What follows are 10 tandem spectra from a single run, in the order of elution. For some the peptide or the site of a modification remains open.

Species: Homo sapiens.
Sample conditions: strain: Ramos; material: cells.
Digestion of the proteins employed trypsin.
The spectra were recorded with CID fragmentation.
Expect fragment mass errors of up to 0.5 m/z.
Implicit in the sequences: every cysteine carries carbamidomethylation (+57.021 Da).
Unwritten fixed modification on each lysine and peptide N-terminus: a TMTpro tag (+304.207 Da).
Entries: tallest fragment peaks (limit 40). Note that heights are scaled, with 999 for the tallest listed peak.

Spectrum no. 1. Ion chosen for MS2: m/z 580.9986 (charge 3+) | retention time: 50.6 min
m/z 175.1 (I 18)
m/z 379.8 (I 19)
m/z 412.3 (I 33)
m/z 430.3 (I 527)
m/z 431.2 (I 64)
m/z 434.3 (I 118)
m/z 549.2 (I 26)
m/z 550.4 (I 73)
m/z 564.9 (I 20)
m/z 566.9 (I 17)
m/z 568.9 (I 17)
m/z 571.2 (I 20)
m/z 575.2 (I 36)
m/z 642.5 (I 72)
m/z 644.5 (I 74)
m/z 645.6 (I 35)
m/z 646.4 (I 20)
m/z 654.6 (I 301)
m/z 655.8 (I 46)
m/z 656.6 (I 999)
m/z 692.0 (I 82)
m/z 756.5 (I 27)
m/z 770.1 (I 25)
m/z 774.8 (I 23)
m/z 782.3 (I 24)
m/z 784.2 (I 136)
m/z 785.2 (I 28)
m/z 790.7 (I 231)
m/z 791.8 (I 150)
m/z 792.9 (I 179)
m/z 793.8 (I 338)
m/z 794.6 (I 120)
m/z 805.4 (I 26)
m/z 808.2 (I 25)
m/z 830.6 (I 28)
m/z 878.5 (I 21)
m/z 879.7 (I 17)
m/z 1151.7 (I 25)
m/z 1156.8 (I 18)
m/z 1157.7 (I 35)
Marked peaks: 175.1 [y1]; 430.3 [y4]; 642.5 [y6]; 654.6 [y11(2+)]; 434.3 [b1]; 644.5 [b3]; 830.6 [b4]; 550.4 [b6(2+)]; 656.6 [b8(2+)]; 692.0 [b9(2+)]; 784.2 [b11(2+)]; 412.3 [y4-H2O]; 575.2 [prec-H2O(3+)]; 431.2 [y4 isotope]; 645.6 [b3 isotope]
Putative peptide: EPLWIRPDAPSR 0.99
Calculated mass: 1739.9643 Da
Intensity explained: 63%
Backbone bonds with an ion: 7 of 11
Source protein: Cystathionine beta-synthase (CBS, P35520)

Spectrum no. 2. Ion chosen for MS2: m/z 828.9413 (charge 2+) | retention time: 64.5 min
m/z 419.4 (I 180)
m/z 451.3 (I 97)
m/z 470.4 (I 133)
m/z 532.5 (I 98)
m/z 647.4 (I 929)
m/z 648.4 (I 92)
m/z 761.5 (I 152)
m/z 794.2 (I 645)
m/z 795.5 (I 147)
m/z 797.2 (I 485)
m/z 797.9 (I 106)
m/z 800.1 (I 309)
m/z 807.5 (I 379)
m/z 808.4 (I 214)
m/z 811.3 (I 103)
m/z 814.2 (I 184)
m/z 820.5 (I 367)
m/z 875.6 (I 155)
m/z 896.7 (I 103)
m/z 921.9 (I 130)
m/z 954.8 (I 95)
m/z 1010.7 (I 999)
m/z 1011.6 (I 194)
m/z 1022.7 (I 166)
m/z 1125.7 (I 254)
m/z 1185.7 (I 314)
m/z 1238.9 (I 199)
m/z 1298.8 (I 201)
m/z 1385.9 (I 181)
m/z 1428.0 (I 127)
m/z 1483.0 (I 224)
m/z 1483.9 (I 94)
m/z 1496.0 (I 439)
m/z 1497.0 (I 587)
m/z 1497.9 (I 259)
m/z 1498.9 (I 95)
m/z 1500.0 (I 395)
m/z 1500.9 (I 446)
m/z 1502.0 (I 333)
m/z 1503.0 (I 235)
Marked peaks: 896.7 [y8]; 1010.7 [y9]; 1125.7 [y10]; 1238.9 [y11]; 419.4 [b1]; 532.5 [b2]; 647.4 [b3]; 761.5 [b4]; 875.6 [b6]; 1022.7 [b7]; 1185.7 [b8]; 1298.8 [b9]; 1385.9 [b10]; 1483.0 [b11]; 648.4 [b3 isotope]; 1011.6 [y9 isotope]; 1483.9 [b11 isotope]
Putative peptide: NLDNGGFYISPR 0.99
Calculated mass: 1655.8592 Da
Intensity explained: 42%
Backbone bonds with an ion: 10 of 11
Source protein: Tyrosine-protein kinase Lck (LCK, P06239)

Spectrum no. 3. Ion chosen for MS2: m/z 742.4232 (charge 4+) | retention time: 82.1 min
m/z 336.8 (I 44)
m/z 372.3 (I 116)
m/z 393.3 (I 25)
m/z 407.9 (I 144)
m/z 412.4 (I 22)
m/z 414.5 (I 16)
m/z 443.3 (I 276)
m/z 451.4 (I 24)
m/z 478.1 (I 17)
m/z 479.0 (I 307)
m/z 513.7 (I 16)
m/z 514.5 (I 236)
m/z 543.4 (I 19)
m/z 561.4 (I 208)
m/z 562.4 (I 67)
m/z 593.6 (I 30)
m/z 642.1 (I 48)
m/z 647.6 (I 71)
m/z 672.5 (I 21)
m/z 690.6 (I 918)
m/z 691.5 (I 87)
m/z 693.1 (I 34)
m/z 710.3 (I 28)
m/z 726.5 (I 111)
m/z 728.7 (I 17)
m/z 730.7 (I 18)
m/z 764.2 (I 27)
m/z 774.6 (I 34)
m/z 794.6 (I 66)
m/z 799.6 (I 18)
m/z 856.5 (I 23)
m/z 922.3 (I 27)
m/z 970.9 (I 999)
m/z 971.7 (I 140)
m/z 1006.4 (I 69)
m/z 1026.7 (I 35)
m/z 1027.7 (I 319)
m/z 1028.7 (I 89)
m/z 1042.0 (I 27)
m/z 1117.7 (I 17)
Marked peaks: 726.5 [y8]; 412.4 [y9(2+)]; 593.6 [y13(2+)]; 642.1 [y14(2+)]; 690.6 [y15(2+)]; 774.6 [y17(2+)]; 922.3 [y20(2+)]; 970.9 [y21(2+)]; 1006.4 [y22(2+)]; 672.5 [b5]; 372.3 [b6(2+)]; 407.9 [b7(2+)]; 443.3 [b8(2+)]; 479.0 [b9(2+)]; 1027.7 [b10]; 514.5 [b10(2+)]; 794.6 [b16(2+)]; 1028.7 [b10 isotope]
Putative peptide: GAPAAAAAAAPPPTPAPPPPPAPVAAAAPAR 0.90
Calculated mass: 2965.6463 Da
Intensity explained: 80%
Backbone bonds with an ion: 13 of 30
Source protein: Sterile alpha motif domain-containing protein 1 (SAMD1, Q6SPF0)

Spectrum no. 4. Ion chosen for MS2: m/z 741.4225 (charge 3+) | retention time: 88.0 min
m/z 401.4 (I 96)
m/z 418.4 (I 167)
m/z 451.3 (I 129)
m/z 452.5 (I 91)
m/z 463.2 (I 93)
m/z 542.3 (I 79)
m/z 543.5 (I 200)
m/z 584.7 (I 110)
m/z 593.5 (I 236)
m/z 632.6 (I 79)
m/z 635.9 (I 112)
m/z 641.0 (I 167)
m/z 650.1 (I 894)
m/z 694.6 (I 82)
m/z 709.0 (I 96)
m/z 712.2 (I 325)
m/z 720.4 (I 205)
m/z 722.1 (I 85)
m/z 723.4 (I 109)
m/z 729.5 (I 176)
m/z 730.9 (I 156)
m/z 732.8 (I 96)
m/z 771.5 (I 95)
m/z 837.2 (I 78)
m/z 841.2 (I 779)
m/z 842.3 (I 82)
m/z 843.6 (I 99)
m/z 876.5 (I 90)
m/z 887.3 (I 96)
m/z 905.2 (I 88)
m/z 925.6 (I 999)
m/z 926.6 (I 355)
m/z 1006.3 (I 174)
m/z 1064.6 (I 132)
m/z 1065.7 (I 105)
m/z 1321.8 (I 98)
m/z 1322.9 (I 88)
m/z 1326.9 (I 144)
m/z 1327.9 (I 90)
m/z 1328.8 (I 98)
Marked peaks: 593.5 [y10(2+)]; 650.1 [y11(2+)]; 463.2 [y12(3+)]; 729.5 [y13(2+)]; 720.4 [y13-H2O(2+)]
Putative peptide: FLSLASNPGM[Oxidation]RINLVNR 0.45

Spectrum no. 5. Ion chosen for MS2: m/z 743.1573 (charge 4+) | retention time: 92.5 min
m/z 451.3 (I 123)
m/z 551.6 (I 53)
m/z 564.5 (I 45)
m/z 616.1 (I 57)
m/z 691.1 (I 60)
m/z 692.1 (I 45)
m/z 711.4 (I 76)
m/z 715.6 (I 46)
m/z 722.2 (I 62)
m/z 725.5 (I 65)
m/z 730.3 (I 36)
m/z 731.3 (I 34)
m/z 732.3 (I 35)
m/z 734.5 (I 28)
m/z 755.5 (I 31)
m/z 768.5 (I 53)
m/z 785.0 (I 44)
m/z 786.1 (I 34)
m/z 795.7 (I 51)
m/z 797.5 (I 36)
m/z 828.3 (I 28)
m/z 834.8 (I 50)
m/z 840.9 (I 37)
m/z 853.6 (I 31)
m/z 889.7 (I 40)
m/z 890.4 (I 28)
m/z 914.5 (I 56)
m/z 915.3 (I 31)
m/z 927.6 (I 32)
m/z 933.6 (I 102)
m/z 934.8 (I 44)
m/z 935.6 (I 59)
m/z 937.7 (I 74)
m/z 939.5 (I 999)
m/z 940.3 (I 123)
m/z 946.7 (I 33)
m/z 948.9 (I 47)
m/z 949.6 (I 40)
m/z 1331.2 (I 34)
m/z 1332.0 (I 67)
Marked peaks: 451.3 [y1]; 795.7 [y8(2+)]; 691.1 [b9(2+)]; 755.5 [b10(2+)]
Putative peptide: LAEQAERYDEMVESMKK 0.80

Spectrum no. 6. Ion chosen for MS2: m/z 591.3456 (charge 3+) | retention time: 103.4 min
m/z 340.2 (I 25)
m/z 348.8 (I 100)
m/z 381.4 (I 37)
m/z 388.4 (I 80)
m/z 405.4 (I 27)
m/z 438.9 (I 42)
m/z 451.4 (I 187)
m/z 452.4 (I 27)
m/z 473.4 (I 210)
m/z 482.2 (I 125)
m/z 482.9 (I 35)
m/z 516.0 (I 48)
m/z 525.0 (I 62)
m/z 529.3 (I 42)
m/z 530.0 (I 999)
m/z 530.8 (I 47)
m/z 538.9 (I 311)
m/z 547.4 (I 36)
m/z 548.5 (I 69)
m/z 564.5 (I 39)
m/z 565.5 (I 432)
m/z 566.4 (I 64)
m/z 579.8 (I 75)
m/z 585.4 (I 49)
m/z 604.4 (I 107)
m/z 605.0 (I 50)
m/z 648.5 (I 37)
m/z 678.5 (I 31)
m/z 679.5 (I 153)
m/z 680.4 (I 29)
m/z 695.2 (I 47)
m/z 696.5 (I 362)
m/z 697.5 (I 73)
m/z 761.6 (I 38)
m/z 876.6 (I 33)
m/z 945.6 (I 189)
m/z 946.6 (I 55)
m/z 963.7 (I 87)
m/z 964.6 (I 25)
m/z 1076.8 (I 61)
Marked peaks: 451.4 [y1]; 565.5 [y2]; 696.5 [y3]; 348.8 [y3(2+)]; 405.4 [y4(2+)]; 648.5 [b3]; 761.6 [b4]; 876.6 [b5]; 438.9 [b5(2+)]; 963.7 [b6]; 482.2 [b6(2+)]; 1076.8 [b7]; 538.9 [b7(2+)]; 548.5 [y2-NH3]; 678.5 [y3-H2O]; 679.5 [y3-NH3]; 945.6 [b6-H2O]; 473.4 [b6-H2O(2+)]; 530.0 [b7-H2O(2+)]; 604.4 [b8(2+) or y8-H2O(2+)]; 452.4 [y1 isotope]; 566.4 [y2 isotope]; 680.4 [y3-NH3 isotope]; 697.5 [y3 isotope]; 946.6 [b6-H2O isotope]; 964.6 [b6 isotope]
Putative peptide: ELTIDSIMNK 0.99
Calculated mass: 1771.0047 Da
Intensity explained: 85%
Backbone bonds with an ion: 7 of 9
Source protein: Dual specificity protein kinase TTK (TTK, P33981)

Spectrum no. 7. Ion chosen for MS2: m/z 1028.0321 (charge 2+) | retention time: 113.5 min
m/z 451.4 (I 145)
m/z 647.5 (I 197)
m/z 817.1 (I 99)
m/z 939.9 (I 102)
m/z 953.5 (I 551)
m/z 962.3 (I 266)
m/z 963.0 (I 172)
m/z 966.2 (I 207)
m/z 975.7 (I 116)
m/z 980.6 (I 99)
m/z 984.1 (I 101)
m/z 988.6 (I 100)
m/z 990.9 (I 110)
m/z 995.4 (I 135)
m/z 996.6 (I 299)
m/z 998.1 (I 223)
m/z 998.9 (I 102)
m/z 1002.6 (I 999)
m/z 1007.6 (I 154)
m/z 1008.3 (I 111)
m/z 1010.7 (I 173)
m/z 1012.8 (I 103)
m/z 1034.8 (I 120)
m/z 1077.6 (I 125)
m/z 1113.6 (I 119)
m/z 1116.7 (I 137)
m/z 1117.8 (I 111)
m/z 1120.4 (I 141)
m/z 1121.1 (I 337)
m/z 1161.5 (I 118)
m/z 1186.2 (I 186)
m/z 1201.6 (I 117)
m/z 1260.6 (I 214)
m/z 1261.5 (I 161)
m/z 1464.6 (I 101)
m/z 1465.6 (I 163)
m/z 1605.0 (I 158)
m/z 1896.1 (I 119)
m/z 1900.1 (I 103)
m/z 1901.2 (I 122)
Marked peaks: 1116.7 [y9]; 1465.6 [b9]; 1117.8 [y9 isotope]
Putative peptide: FTQEEWNLLSEAQR 0.60

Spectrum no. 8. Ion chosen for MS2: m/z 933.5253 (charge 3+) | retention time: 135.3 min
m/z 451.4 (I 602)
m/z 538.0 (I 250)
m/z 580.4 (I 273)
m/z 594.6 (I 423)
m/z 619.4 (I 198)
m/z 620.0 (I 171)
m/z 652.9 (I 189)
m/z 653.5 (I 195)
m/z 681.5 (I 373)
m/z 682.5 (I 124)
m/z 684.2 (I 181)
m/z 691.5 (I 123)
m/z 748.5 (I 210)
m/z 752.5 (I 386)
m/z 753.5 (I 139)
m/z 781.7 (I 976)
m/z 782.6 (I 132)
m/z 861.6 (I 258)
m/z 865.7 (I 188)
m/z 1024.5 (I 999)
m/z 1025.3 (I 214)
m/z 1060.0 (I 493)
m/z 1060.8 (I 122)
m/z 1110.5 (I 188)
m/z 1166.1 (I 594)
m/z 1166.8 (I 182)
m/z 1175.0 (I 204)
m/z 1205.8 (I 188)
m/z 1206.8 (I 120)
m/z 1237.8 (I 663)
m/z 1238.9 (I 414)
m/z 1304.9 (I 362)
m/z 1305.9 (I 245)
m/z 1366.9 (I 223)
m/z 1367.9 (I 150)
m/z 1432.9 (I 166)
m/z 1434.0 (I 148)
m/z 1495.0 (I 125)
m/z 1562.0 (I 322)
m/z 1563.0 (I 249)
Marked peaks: 451.4 [y1]; 580.4 [y2]; 681.5 [y3]; 752.5 [y4]; 865.7 [y5]; 1237.8 [y8]; 619.4 [y8(2+)]; 1366.9 [y9]; 684.2 [y9(2+)]; 1495.0 [y10]; 691.5 [b4]; 748.5 [b5]; 861.6 [b6]; 1205.8 [b10]; 1304.9 [b11]; 652.9 [b11(2+)]; 1432.9 [b12]; 1562.0 [b13]; 781.7 [b13(2+)]; 1024.5 [b17(2+)]; 1060.0 [b18(2+)]; 1175.0 [b20(2+)]; 594.6 [b10-H2O(2+)]; 1110.5 [b19(2+) or y18-H2O(2+)]; 682.5 [y3 isotope]; 753.5 [y4 isotope]; 1206.8 [b10 isotope]; 1238.9 [y8 isotope]; 1305.9 [b11 isotope]; 1367.9 [y9 isotope]; 1434.0 [b12 isotope]; 1563.0 [b13 isotope]
Putative peptide: SVAEGLSGSLVQEPFQLATEK 0.99
Calculated mass: 2797.5359 Da
Intensity explained: 84%
Backbone bonds with an ion: 12 of 20
Source protein: Targeting protein for Xklp2 (TPX2, Q9ULW0)

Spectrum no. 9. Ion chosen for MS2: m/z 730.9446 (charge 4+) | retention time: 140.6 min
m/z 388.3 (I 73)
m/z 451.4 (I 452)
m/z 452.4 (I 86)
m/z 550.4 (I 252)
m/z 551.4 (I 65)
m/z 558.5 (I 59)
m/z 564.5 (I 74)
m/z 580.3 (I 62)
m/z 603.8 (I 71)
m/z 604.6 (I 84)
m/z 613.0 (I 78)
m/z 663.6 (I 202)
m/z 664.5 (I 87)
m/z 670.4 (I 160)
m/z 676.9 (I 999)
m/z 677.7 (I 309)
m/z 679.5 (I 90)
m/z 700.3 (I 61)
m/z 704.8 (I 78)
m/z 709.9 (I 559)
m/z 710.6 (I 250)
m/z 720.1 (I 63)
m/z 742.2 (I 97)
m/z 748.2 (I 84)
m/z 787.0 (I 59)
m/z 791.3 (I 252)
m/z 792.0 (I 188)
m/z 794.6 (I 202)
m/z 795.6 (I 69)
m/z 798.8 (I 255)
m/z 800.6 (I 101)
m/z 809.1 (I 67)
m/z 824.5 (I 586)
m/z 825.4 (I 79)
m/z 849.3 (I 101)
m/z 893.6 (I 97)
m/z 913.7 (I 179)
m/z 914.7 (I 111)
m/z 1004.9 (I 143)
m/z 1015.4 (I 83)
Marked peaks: 451.4 [y1]; 550.4 [y2]; 679.5 [y3]; 794.6 [y4]; 893.6 [y5]; 663.6 [y6(2+)]; 720.1 [y7(2+)]; 849.3 [y9(2+)]; 1004.9 [y12(2+)]; 670.4 [y12(3+)]; 800.6 [b5]; 913.7 [b6]; 613.0 [b9(2+)]; 677.7 [b10(2+)]; 742.2 [b11(2+)]; 798.8 [b12(2+)]; 452.4 [y1 isotope]; 551.4 [y2 isotope]; 795.6 [y4 isotope]; 914.7 [b6 isotope]
Putative peptide: PGIVELPTLEELKVDEVK 0.99
Calculated mass: 2919.7354 Da
Intensity explained: 45%
Backbone bonds with an ion: 11 of 17
Source protein: NADH dehydrogenase [ubiquinone] 1 alpha subcomplex subunit 8 (NDUFA8, P51970)

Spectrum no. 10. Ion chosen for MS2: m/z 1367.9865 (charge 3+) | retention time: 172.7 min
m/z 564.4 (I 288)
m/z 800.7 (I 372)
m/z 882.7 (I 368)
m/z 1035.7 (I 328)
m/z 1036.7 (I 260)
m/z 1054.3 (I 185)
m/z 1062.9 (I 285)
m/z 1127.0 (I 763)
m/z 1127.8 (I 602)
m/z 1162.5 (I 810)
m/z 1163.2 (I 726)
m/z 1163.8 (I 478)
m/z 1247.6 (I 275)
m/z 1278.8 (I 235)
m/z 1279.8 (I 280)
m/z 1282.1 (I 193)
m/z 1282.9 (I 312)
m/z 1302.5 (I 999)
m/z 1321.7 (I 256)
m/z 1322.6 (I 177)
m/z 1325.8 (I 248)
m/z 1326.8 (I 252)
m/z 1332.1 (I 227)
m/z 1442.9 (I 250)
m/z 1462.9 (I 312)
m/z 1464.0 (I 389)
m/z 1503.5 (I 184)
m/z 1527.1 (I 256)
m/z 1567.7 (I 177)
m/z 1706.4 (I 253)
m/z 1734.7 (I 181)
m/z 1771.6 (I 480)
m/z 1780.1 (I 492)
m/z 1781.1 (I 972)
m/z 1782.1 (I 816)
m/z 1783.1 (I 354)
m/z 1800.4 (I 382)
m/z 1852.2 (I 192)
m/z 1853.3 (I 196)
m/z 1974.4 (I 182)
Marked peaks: 1780.1 [y16]; 564.4 [b3]; 1035.7 [b7]; 1163.8 [b8]; 1278.8 [b9]; 1462.9 [b11]; 800.7 [b12(2+)]; 1062.9 [b16(2+)]; 1127.0 [b17(2+)]; 1162.5 [b18(2+)]; 1325.8 [y11-NH3]; 1321.7 [a10]; 1036.7 [b7 isotope]; 1326.8 [y11-NH3 isotope]
Putative peptide: GSDWLGDQDAIHYMTEQAPAAVVELENYGMPFSR 0.90
Calculated mass: 4100.9209 Da
Intensity explained: 36%
Backbone bonds with an ion: 9 of 33
Source protein: Succinate dehydrogenase [ubiquinone] flavoprotein subunit, mitochondrial (SDHA, P31040)